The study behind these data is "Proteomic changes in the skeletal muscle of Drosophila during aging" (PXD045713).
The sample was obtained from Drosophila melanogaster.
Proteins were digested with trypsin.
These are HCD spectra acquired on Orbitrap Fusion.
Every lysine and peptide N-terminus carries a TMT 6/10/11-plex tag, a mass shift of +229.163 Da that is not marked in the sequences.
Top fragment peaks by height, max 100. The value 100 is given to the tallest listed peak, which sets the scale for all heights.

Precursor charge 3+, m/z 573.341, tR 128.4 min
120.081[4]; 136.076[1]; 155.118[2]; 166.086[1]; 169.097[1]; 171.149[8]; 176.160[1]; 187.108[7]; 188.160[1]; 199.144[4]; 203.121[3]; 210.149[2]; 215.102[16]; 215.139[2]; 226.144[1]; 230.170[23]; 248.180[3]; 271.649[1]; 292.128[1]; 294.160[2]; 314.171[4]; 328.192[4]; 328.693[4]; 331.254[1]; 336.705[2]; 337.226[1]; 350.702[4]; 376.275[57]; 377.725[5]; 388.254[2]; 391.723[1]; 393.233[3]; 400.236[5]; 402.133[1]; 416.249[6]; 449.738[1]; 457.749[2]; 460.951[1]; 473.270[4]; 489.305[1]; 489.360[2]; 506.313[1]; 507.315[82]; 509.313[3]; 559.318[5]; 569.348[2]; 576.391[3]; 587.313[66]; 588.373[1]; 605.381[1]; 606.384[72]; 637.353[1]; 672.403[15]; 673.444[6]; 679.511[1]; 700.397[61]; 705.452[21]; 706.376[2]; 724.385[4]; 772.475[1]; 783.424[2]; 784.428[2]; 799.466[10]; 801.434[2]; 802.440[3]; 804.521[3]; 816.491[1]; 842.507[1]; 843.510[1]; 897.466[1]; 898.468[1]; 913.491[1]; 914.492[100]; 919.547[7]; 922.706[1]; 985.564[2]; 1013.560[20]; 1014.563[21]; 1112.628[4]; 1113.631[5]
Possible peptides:
* WGNIVDVVVMK | 99%
PTMs: only the fixed ones
Theoretical neutral mass: 1717.0002 Da
Matched intensity: 85%
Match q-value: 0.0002
Precursor neutral mass: 1717.001 Da
Marked peaks:
914.492: b6
507.315: y2
606.384: y3
587.313: b3
700.397: b4
376.275: y1
230.170: whole tag
705.452: y4
1014.563: b7 isotope
1013.560: b7
215.102: int(VD)
672.403: a4
799.466: b5
171.149: int(VV-CO)
187.108: int(VD-CO)
919.547: y6
416.249: b1
559.318: a3
473.270: b2
1112.628: b8
199.144: int(VV)
314.171: int(VDV)
804.521: y5
985.564: a7
388.254: a1
898.468: b6-NH3 isotope
897.466: b6-NH3
588.373: y3-H2O
489.305: y2-H2O